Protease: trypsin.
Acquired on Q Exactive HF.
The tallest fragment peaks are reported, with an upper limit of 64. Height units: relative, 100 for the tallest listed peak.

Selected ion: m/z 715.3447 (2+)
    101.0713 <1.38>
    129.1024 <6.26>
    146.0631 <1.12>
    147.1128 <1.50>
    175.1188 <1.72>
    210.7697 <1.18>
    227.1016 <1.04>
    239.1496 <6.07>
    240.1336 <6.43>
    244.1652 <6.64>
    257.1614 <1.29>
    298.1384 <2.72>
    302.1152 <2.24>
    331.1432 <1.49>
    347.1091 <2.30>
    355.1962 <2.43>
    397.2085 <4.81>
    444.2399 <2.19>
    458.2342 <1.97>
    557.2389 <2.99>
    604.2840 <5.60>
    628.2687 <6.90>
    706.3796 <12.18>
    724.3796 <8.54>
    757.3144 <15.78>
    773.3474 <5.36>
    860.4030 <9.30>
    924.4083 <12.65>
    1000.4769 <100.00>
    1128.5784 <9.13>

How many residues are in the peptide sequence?
Peptide length = 12 residues.

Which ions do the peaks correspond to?
Imm-Q (101.0713), y1-H2O (129.1024), a1 (146.0631), y1 (147.1128), internal-PE (227.1016), y2 (244.1652), internal-QK (257.1614), internal-PEA (298.1384), b2 (302.1152), internal-AVC[+57.0215] (331.1432), y3-H2O (355.1962), internal-PEAV (397.2085), y4 (444.2399), internal-PEAVC[+57.0215] (557.2389), y5 (604.2840), y9 (1000.4769), y10 (1128.5784)

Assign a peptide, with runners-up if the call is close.
- [+42.0106]-MQKPEAVC[+57.0215]AEPK: very high, 99%

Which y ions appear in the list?
y1, y2, y4, y5, y9 and y10.

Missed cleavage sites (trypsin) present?
Missed sites: 0.